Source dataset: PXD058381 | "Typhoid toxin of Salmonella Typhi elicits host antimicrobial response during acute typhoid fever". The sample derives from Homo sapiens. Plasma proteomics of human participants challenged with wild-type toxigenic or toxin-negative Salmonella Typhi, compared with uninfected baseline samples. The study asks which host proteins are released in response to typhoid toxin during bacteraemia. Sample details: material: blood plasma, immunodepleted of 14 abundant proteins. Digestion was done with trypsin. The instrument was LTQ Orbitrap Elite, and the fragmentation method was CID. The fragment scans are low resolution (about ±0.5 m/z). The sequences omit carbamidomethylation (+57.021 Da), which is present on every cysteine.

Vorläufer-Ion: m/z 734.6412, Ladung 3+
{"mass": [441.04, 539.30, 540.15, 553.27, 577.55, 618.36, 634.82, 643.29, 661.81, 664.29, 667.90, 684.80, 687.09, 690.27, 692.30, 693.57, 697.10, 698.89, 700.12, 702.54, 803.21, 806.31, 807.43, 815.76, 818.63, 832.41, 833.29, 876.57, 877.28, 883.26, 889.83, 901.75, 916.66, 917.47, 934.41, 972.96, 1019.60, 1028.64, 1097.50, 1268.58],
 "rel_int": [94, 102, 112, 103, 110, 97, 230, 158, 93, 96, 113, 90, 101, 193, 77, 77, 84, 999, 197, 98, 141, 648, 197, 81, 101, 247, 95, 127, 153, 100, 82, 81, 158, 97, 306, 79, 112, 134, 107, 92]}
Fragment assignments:
y4: 539.30
y7: 806.31
y10^2: 553.27
b7: 803.21
b9: 1097.50
b12^2: 698.89
b15^2: 832.41
b16^2: 883.26
b18^2: 1028.64
y6-17: 692.30
b18-18^2: 1019.60
y11^2 or b11^2: 634.82
y8 or b8: 934.41
y11 or b11: 1268.58
y7 isotope: 807.43
Interpretation: MHS[Dehydrated]M[Oxidation]NGFMYGNQPGLTMCK
Probability: 40%
Alternative assignments: M[Oxidation]HS[Dehydrated]MNGFMYGNQPGLTMCK, probability 40%
Observed mass: 2200.902 Da